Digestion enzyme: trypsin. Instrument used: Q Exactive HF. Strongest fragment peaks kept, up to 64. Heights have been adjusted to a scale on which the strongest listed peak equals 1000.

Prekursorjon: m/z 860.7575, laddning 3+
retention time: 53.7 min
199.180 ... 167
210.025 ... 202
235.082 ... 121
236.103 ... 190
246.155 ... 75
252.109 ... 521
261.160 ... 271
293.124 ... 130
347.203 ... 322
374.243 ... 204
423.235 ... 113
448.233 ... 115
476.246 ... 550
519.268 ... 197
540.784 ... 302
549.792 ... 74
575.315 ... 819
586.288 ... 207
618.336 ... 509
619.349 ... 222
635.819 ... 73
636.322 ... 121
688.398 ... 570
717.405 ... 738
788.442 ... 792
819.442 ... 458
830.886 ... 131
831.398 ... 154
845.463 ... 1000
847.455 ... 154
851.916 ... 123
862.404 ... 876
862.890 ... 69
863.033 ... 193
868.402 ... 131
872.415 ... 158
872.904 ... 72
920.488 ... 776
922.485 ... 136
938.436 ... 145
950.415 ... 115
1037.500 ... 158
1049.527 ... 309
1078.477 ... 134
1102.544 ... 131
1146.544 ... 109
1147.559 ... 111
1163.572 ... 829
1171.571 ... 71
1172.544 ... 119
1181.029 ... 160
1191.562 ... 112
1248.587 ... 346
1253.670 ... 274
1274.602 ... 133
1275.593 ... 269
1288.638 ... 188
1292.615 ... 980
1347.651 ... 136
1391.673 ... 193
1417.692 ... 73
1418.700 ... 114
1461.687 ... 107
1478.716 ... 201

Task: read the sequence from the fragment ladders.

Precursor neutral mass is 2579.251 Da (m/z 860.7575, charge state 3+).

For the y series, read from the C-terminus and start from water plus a proton (19.018):
y2 246.155: +227.137 = a mass that would fit A + R, or L/I + N, or Q + V
y3 347.203: +101.048 = T
y4 476.246: +129.043 = E
y5 575.315: +99.069 = V
y6 688.398: +113.083 = L/I
y7 819.442: +131.044 = M
y8 920.488: +101.046 = T
y9 1049.527: +129.039 = E
y10 1163.572: +114.045 = N
y11 1292.615: +129.043 = E
y12 1391.673: +99.058 = V
y13 1478.716: +87.043 = S
Step from the last y ion to MH+: 1101.54 = residues left unassigned

From a start of one proton (1.007), the b ions read from the N-terminal end:
b2 252.109: +251.102 = a mass that would fit H + N
b4 448.233: +196.124 = a mass that would fit P + V
b5 519.268: +71.035 = A
b6 618.336: +99.068 = V
b7 717.405: +99.069 = V
b8 788.442: +71.037 = A
b9 845.463: +57.021 = G
b11 1102.544: +257.081 = a mass that would fit C(+57.02) + P
b 1288.638: +186.094 = a mass that would fit W, or S + V
b 1417.692: +129.054 = E

Putting the steps together: [251.102][196.124]AVVAG[257.081]SVENETMLVET[227.137]. This is not a full sequence. Mass does not tell L from I, so L stands for either.

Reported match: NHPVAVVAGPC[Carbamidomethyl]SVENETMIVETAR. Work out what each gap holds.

251.102: NH, 251.102 by calculation
196.124: PV, 196.121 by calculation
257.081: PC[Carbamidomethyl], 257.083 by calculation
227.137: AR, 227.138 by calculation
Peptide mass: 2579.247 Da (calculated).

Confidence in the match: 99%
Peak annotations: 246.16 [y2]; 347.20 [y3]; 476.25 [y4]; 575.32 [y5]; 688.40 [y6]; 819.44 [y7]; 920.49 [y8]; 1049.53 [y9]; 1163.57 [y10]; 1292.62 [y11]; 1391.67 [y12]; 1478.72 [y13]; 868.40 [y15²⁺]; 252.11 [b2]; 448.23 [b4]; 519.27 [b5]; 618.34 [b6]; 717.41 [b7]; 788.44 [b8]; 845.46 [b9]; 423.24 [b9²⁺]; 1102.54 [b11]; 1288.64 [b13]; 1417.69 [b14]; 830.89 [b16²⁺]; 1146.54 [y10-NH3]; 1274.60 [y11-H2O]; 1275.59 [y11-NH3]; 1461.69 [y13-NH3]; 235.08 [b2-NH3]; 1171.57 [b12-H2O]; 1172.54 [b12-NH3]; 586.29 [b12-H2O²⁺]; 635.82 [b13-H2O²⁺]; 872.42 [b17-H2O²⁺]; 872.90 [b17-NH3²⁺]; 1418.70 [b14 M+1]